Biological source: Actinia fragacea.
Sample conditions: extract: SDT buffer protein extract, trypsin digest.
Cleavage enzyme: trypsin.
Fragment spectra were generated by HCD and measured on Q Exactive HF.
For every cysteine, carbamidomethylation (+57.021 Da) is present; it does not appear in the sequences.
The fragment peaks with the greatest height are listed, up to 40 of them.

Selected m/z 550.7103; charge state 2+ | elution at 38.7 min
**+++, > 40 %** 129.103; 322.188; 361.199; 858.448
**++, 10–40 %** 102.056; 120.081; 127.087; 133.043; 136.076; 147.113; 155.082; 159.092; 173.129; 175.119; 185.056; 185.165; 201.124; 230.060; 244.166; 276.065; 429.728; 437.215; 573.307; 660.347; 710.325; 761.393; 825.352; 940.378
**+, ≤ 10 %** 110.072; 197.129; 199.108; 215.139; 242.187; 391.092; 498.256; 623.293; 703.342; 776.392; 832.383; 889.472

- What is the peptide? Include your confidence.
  {"CDDSWDFR": "99%"}

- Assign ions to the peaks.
  y1 (175.119), y2 (322.188), y3 (437.215), y4 (623.293), y5 (710.325), y6 (825.352), y7 (940.378), b2 (276.065), b3 (391.092), a1 (133.043), imm F (120.081), imm W (159.092)